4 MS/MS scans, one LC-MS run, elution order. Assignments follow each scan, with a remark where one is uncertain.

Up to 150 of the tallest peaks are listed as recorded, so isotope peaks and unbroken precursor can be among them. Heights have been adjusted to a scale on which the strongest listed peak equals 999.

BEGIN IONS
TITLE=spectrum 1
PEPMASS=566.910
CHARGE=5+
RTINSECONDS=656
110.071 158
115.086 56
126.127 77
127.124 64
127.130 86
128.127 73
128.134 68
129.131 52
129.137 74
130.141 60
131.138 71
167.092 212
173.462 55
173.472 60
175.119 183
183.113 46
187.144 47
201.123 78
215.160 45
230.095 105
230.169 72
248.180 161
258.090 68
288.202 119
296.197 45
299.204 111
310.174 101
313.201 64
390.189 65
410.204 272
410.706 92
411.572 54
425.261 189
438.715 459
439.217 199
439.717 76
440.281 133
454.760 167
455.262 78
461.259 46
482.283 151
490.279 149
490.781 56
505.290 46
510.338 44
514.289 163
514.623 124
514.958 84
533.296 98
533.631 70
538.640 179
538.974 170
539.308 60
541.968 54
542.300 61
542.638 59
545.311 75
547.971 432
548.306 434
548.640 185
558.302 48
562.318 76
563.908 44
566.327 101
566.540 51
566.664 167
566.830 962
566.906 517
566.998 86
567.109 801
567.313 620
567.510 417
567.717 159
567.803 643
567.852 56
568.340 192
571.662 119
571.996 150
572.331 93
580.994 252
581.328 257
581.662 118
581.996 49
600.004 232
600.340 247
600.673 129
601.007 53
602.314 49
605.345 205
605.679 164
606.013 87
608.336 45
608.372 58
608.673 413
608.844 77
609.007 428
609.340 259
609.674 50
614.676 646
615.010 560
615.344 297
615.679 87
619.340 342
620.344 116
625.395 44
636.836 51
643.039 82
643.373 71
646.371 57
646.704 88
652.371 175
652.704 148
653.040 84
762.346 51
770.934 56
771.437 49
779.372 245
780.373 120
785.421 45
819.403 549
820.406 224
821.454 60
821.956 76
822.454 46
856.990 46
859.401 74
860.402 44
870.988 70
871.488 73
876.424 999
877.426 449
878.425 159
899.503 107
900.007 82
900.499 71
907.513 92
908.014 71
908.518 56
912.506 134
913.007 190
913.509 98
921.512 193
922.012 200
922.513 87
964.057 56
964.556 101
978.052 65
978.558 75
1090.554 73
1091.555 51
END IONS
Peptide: [+229.1629]-RAPAPGEAPRPPNTVTIPC[+57.0215]H[+57.0215]HIR
Chance of being right: 0.35
Runners-up: [+229.1629]-RAPAPGEAPRPPNTVTIPC[+57.0215]HH[+57.0215]IR, 0.35
The site of the modification is ambiguous.
Annotated peaks (best match): H immonium 110.07, tag reporter 126.13, tag reporter 127.12, tag reporter 127.13, tag reporter 128.13, tag reporter 128.13, tag reporter 129.13, tag reporter 129.14, tag reporter 130.14, tag reporter 131.14, y1+ 175.12, int. TV-H2O 183.11, int. TV 201.12, int. PC[+57.0215]-CO 230.10, cleaved tag 230.17, int. PC[+57.0215] 258.09, y2+ 288.20, y4++ 310.17, b4++ 313.20, y5++ 390.19, int. PPNT 410.20, b10+++ 411.57, y3+ 425.26, y6++ 438.72, y6++ M+1 439.22, y6++ M+2 439.72, b2-NH3+ 440.28, b7++ 454.76, b7++ M+1 455.26, b8++ 490.28, b8++ M+1 490.78, b13+++ 514.29, b13+++ M+1 514.62, b13+++ M+2 514.96, b14+++ 547.97, b14+++ M+1 548.31, b14+++ M+2 548.64, parent^5 566.91, parent^5 M+1 567.11, parent^5 M+2 567.31, parent^5 M+3 567.51, b15+++ 580.99, b15+++ M+1 581.33, b15+++ M+2 581.66, b15+++ M+3 582.00, y4-NH3+ 602.31, b10-NH3++ 608.34, b4-NH3+ 608.37, b16+++ 614.68, b16+++ M+1 615.01, b16+++ M+2 615.34, b16+++ M+3 615.68, y4+ 619.34, y4+ M+1 620.34, b4+ 625.40, y10-H2O++ 636.84, b17+++ 652.37, b17+++ M+1 652.70, b17+++ M+2 653.04, y5-NH3+ 762.35, b13++ 770.93, b13++ M+1 771.44, y5+ 779.37, y5+ M+1 780.37, b14++ 821.45, b14++ M+1 821.96, b14++ M+2 822.45, y6-NH3+ 859.40, y6-NH3+ M+1 860.40, b15++ 870.99, b15++ M+1 871.49, y6+ 876.42, y6+ M+1 877.43, y6+ M+2 878.43, b16-H2O++ 912.51, b16-H2O++ M+1 913.01, b16-H2O++ M+2 913.51, b16++ 921.51, b16++ M+1 922.01, b16++ M+2 922.51, b17++ 978.05, b17++ M+1 978.56, y8+ 1090.55, y8+ M+1 1091.56

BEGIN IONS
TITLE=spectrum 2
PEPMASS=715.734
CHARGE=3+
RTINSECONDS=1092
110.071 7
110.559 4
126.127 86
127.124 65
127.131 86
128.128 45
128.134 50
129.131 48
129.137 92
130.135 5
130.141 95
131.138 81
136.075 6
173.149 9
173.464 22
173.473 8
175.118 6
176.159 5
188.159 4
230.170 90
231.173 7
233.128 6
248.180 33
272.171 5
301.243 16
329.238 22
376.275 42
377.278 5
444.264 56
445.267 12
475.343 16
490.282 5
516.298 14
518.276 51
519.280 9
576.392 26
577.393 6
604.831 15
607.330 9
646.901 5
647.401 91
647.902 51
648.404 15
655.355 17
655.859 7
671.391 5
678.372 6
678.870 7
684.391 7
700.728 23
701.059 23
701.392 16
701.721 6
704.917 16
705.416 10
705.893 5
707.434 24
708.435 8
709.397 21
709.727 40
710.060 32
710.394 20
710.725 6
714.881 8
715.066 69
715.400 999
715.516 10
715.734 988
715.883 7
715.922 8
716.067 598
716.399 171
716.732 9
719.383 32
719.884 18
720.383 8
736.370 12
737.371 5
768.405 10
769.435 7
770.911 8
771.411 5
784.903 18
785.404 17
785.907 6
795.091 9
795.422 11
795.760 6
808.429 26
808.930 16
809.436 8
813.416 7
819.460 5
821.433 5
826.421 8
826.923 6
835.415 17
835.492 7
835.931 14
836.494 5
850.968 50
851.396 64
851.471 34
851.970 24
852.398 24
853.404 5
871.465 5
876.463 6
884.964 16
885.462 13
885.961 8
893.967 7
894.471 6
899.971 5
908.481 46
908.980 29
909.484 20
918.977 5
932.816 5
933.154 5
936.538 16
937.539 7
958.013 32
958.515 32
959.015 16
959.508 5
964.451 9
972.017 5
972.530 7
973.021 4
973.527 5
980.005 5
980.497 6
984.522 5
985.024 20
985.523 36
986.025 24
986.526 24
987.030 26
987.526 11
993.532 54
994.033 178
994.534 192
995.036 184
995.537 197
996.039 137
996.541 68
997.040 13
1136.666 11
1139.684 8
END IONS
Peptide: [+229.1629]-VDYEDK[+229.1629]TQMTVK[+229.1629] selected as M+1
Chance of being right: 0.99
Runners-up: nothing close
Calculated monoisotopic mass: 2143.1803 Da | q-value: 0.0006 | Order not shown by the fragments: none
Annotated peaks: tag reporter 126.13, tag reporter 127.12, tag reporter 127.13, tag reporter 128.13, tag reporter 128.13, tag reporter 129.13, tag reporter 129.14, tag reporter 130.14, tag reporter 130.14, tag reporter 131.14, Y immonium 136.08, cleaved tag 230.17, cleaved tag M+1 231.17, a1+ 301.24, b1+ 329.24, y1+ 376.28, y1+ M+1 377.28, b2+ 444.26, b2+ M+1 445.27, y2+ 475.34, y3+ 576.39, y3+ M+1 577.39, b6++ 604.83, b3+ 607.33, y7++ 647.40, y7++ M+1 647.90, y7++ M+2 648.40, b7++ 655.36, b7++ M+1 655.86, y8++ 704.92, y8++ M+1 705.42, y4+ 707.43, y4+ M+1 708.44, parent-H2O+++ 709.40, parent-NH3+++ 709.73, parent-NH3+++ M+1 710.06, parent-NH3+++ M+2 710.39, parent-NH3+++ M+3 710.73, parent+++ 715.40, parent+++ M+1 715.73, parent+++ M+2 716.07, parent+++ M+3 716.40, b8++ 719.38, b8++ M+1 719.88, b8++ M+2 720.38, b4+ 736.37, b4+ M+1 737.37, y9++ 769.44, b9++ 784.90, b9++ M+1 785.40, b9++ M+2 785.91, b10-H2O++ 826.42, b10-H2O++ M+1 826.92, y5+ 835.49, y5+ M+1 836.49, y10++ 850.97, b5+ 851.40, y10++ M+1 851.47, y10++ M+2 851.97, b5+ M+1 852.40, b5+ M+2 853.40, b11++ 884.96, b11++ M+1 885.46, b11++ M+2 885.96, y11-NH3++ 899.97, y11++ 908.48, y11++ M+1 908.98, y11++ M+2 909.48, y6+ 936.54, y6+ M+1 937.54

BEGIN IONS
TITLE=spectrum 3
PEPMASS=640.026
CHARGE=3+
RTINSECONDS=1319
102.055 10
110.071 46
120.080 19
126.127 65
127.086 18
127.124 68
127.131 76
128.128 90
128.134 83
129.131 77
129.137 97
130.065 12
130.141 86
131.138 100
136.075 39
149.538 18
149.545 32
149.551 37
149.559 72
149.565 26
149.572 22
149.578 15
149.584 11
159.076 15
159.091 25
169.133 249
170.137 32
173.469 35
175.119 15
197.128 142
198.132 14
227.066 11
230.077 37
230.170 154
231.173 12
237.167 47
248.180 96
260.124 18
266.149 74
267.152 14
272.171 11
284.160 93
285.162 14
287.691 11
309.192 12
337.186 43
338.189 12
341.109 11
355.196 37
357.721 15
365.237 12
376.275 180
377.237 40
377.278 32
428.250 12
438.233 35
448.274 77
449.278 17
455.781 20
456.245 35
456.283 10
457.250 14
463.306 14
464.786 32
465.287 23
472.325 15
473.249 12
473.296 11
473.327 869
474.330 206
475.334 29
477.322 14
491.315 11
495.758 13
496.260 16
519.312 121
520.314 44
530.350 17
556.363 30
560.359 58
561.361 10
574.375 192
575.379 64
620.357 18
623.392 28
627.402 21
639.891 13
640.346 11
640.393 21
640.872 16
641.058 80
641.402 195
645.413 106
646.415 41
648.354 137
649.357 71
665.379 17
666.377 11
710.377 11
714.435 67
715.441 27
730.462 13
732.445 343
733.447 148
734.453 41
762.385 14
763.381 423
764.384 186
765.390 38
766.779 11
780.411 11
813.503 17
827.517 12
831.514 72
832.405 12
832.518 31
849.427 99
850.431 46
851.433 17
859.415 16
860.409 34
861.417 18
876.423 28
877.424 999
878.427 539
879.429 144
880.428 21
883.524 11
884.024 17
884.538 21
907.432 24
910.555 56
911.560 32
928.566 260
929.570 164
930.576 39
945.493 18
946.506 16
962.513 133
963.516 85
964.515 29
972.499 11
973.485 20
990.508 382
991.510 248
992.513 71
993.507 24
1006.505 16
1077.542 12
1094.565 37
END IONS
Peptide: [+229.1629]-FAAEN[+0.9840]NIPVSATPK[+229.1629]
Chance of being right: 0.95
Runners-up: nothing close
Calculated monoisotopic mass: 1917.0613 Da | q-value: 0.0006 | Order not shown by the fragments: none
Annotated peaks: E immonium 102.06, F immonium 120.08, tag reporter 126.13, tag reporter 127.12, tag reporter 127.13, tag reporter 128.13, tag reporter 128.13, tag reporter 129.13, tag reporter 129.14, tag reporter 130.14, tag reporter 131.14, int. SA 159.08, int. PV-CO 169.13, int. PV-CO M+1 170.14, int. PV 197.13, int. PV M+1 198.13, int. N[+0.9840]N 230.08, cleaved tag 230.17, cleaved tag M+1 231.17, y2++ 237.17, int. SAT 260.12, int. PVS-H2O 266.15, int. PVS-H2O M+1 267.15, int. PVS 284.16, int. PVS M+1 285.16, y3++ 287.69, int. PVSA 355.20, y5-H2O++ 357.72, y1+ 376.28, b1+ 377.24, y1+ M+1 377.28, b2+ 448.27, b2+ M+1 449.28, y7-H2O++ 455.78, int. PVSAT 456.25, y7-H2O++ M+1 456.28, int. PVSAT M+1 457.25, y7++ 464.79, y7++ M+1 465.29, y2+ 473.33, y2+ M+1 474.33, y2+ M+2 475.33, a3+ 491.32, b3+ 519.31, b3+ M+1 520.31, y3-H2O+ 556.36, y3+ 574.38, y3+ M+1 575.38, a4+ 620.36, y4-H2O+ 627.40, y4+ 645.41, y4+ M+1 646.42, b4+ 648.35, b4+ M+1 649.36, y5-H2O+ 714.44, y5-H2O+ M+1 715.44, y5+ 732.45, y5+ M+1 733.45, y5+ M+2 734.45, b5+ 763.38, b5+ M+1 764.38, b5+ M+2 765.39, y6-H2O+ 813.50, y6+ 831.51, y6+ M+1 832.52, a6+ 849.43, a6+ M+1 850.43, a6+ M+2 851.43, b6-H2O+ 859.42, b6+ 877.42, b6+ M+1 878.43, b6+ M+2 879.43, b6+ M+3 880.43, y7-H2O+ 910.56, y7-H2O+ M+1 911.56, y7+ 928.57, y7+ M+1 929.57, y7+ M+2 930.58, a7+ 962.51, a7+ M+1 963.52, a7+ M+2 964.52, b7-H2O+ 972.50, b7-NH3+ 973.49, b7+ 990.51, b7+ M+1 991.51, b7+ M+2 992.51

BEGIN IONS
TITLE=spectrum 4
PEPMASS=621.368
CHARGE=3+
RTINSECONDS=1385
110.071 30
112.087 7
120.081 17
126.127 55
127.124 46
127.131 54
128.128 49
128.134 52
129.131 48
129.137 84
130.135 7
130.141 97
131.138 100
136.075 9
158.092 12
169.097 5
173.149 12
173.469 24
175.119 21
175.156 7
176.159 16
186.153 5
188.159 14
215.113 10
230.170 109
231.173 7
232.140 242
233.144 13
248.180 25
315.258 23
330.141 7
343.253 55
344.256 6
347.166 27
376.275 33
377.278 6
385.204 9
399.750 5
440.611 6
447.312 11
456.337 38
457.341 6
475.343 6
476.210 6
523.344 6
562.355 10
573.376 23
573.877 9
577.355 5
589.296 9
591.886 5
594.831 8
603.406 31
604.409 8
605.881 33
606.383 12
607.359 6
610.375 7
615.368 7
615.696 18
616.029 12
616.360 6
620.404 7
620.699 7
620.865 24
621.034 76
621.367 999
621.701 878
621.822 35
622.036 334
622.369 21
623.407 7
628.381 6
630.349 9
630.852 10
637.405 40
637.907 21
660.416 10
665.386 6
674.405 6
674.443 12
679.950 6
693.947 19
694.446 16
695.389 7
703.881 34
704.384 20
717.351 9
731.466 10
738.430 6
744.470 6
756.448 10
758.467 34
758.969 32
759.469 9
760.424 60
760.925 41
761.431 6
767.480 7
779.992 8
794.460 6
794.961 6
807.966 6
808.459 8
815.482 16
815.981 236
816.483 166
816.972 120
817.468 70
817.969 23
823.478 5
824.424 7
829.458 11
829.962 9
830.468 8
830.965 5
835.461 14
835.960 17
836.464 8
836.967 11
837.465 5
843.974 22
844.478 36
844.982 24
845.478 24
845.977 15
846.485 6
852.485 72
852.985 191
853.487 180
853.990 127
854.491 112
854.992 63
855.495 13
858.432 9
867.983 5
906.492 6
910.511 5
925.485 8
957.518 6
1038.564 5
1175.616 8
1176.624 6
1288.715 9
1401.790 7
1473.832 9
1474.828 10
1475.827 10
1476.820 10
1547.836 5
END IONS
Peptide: no peptide assigned

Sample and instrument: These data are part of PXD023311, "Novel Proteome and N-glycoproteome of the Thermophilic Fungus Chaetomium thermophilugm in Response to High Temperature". Source organism: Thermochaetoides thermophila. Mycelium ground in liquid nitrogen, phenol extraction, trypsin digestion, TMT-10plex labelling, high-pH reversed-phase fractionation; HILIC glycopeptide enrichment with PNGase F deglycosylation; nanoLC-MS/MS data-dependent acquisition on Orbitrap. Experimental condition: strain: CGMCC 3.17990; material: mycelium; medium: CCM medium; time: 3 days growth; temperature: 30, 50 and 55 °C mixed in one TMT set; fraction: 18. Protein digestion was performed with trypsin. Peptides were fragmented with HCD and the spectra were recorded on Q Exactive Plus.